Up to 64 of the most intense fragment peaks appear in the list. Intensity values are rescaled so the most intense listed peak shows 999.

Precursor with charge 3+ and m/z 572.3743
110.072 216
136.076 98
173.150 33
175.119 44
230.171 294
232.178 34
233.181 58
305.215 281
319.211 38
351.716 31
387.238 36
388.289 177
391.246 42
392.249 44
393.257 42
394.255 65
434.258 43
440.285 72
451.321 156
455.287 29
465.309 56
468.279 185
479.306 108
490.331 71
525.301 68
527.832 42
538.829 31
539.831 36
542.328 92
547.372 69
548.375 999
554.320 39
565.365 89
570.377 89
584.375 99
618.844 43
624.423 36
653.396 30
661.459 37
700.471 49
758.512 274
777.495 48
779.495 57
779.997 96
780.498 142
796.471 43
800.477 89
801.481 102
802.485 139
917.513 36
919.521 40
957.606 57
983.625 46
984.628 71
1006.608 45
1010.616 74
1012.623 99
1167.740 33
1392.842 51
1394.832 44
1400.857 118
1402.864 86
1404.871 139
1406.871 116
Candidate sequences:
* (+304.21)-YGK(+304.21)PIPK(+304.21) - 0.99
Chemical formula: C63[13C]21H138N12[15N]6O18 | Explained intensity: 42% | Backbone bonds with an ion: 6 of 6 | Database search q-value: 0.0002 | Source protein: Protein phosphatase Mn(2+)-dependent 1K (Ppm1k, Q8BXN7)
Fragment assignments: 451.321 y1 | 548.375 y2 | 661.459 y3 | 758.512 y4 | 624.423 y6++ | 468.279 b1 | 525.301 b2 | 957.606 b3 | 479.306 b3++ | 527.832 b4++ | 1167.740 b5 | 584.375 b5++ | 440.285 a1 | 700.471 int(GK(+304.21)PI) | 136.076 immonium Y | 305.215 whole tag

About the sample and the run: The sample was prepared from Mus musculus. The sample: material: heart tissue; fraction: 40. The peptides come from proteins digested with trypsin. MS/MS on Q Exactive HF, fragmentation by HCD.